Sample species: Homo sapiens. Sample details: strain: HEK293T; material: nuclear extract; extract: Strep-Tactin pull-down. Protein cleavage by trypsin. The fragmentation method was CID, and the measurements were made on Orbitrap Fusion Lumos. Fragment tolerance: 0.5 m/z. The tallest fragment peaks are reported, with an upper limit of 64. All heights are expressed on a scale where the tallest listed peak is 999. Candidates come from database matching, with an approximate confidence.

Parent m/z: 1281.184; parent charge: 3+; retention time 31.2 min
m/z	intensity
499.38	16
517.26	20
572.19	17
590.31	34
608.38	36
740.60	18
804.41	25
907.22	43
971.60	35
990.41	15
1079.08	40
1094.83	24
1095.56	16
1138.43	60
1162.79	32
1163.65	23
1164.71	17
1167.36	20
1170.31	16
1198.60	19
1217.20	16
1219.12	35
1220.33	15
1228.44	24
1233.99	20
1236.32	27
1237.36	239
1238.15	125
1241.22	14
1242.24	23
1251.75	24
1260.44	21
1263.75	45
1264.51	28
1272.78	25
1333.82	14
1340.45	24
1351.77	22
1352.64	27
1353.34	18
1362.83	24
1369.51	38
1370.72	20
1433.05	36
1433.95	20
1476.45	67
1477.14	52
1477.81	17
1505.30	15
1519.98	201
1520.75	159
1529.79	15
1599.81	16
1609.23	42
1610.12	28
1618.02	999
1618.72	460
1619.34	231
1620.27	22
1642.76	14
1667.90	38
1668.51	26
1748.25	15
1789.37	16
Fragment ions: 1237.36 -> y21²⁺, 1272.78 -> y22²⁺ +A, 1352.64 -> y23²⁺ +C[Carbamidomethyl], 1476.45 -> y25²⁺ +SC[Carbamidomethyl], 1519.98 -> y26²⁺ +S, 1618.02 -> y28²⁺ +PV, 1079.08 -> y28³⁺, 608.38 -> b5, 804.41 -> b7 +PV, 1138.43 -> b10 +SSC[Carbamidomethyl], 1369.51 -> b12 +C[Carbamidomethyl]A, 1340.45 -> b23²⁺, 1263.75 -> y22-H2O²⁺, 590.31 -> b5-H2O
Possible identities:
1) STC[Carbamidomethyl]C[Carbamidomethyl]VPVSSC[Carbamidomethyl]C[Carbamidomethyl]APTSSC[Carbamidomethyl]QSSC[Carbamidomethyl]C[Carbamidomethyl]RPASC[Carbamidomethyl]VSLLC[Carbamidomethyl]R	strong, 90%
Modified residues: carbamidomethylation on C3, carbamidomethylation on C4, carbamidomethylation on C10, carbamidomethylation on C11, carbamidomethylation on C17, carbamidomethylation on C21, carbamidomethylation on C22, carbamidomethylation on C27 and carbamidomethylation on C32
Matched intensity: 48%
Cleavages seen: 7 of 32
Source protein: Keratin-associated protein 10-11 (KRTAP10-11, P60412)
Species: Homo sapiens
Order not fixed by the main ion series: S1-V5, P6-V7, S9-C10, P13-R23, P24-R33